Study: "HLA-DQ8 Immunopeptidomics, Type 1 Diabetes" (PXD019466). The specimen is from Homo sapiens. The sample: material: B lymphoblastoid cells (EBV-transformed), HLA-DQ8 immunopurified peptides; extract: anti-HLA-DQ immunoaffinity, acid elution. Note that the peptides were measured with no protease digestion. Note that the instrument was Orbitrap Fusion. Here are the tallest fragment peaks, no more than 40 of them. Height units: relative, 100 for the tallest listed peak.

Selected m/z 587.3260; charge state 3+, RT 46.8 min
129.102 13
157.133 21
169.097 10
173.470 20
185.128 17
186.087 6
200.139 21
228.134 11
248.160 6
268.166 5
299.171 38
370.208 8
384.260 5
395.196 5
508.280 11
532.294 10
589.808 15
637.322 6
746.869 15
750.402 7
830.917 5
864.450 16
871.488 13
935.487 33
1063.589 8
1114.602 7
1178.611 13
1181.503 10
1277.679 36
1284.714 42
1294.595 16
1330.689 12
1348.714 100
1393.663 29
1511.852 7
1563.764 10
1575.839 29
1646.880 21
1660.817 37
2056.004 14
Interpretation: LANIAVDKANLEIM(+15.99)TK
Confidence in the match: confident, 99%
Formula: C76H134N20O25S; Intensity explained: 72%; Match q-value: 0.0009; Source protein: HLA class II histocompatibility antigen, DR alpha chain (HLA-DRA, P01903); Residues: 85-100; Organism: Homo sapiens; Observed mass: 1758.956 Da; Residues the ladder does not order: T15-K16
Matched peaks: y1-H2O+ (129.102) | a2+ (157.133) | b2+ (185.128) | internal AN (186.087) | internal KA (200.139) | internal NI (228.134) | y2+ (248.160) | b3+ (299.171) | internal ANIA (370.208) | y3+ (395.196) | y4+ (508.280) | y9++ (532.294) | y10++ (589.808) | y5+ (637.322) | y6+ (750.402) | y7+ (864.450) | y8-CH4SO+ (871.488) | y8+ (935.487) | y9+ (1063.589) | y10+ (1178.611) | y11+ (1277.679) | y12-CH4SO+ (1284.714) | y12+ (1348.714) | y14-CH4SO+ (1511.852) | y14+ (1575.839) | y15+ (1646.880)
Likely co-fragmented peptide: VPAVVIDM(+15.99)SGLREKDD/3 at m/z 587.30, with b3+ (268.166) | y10+ (1181.503) | y11+ (1294.595) | y12+ (1393.663) | y14+ (1563.764) | y15+ (1660.817)